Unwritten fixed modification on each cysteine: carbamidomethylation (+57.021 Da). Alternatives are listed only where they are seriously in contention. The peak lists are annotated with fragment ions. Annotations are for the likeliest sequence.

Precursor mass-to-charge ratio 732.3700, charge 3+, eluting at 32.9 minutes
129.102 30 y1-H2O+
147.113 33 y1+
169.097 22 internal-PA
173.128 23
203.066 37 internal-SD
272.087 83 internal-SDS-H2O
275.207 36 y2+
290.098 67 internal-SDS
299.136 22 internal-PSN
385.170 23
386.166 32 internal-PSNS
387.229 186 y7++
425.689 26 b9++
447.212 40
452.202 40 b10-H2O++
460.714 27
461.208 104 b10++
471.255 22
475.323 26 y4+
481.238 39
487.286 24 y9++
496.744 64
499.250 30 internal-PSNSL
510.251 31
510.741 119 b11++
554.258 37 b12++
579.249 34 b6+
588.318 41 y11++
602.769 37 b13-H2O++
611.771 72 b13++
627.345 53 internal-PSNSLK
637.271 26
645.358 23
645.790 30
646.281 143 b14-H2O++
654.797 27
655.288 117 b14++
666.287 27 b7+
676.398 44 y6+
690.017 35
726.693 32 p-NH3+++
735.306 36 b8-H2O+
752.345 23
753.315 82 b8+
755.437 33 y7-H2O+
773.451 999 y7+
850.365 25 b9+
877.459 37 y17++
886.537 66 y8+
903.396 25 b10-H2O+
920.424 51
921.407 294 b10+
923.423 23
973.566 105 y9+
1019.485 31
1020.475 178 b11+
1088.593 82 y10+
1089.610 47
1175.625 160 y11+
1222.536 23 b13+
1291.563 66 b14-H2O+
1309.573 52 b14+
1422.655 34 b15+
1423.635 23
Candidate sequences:
1) AGPSQ(deam)HSSPAVSDSLPSNSLKK	0.99
Mods: deamidation on Q5; Calculated monoisotopic mass: 2194.0866 Da; Protein: Dual specificity mitogen-activated protein kinase kinase 5 (MAP2K5, Q13163); Taxon: Homo sapiens; Measured neutral mass: 2194.088 Da; Order not fixed by the main ion series: A1-Q5, S17-N18, S19-L20

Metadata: Sample organism: Homo sapiens. Proteins were subjected to digestion with trypsin. Note that fragmentation was by HCD.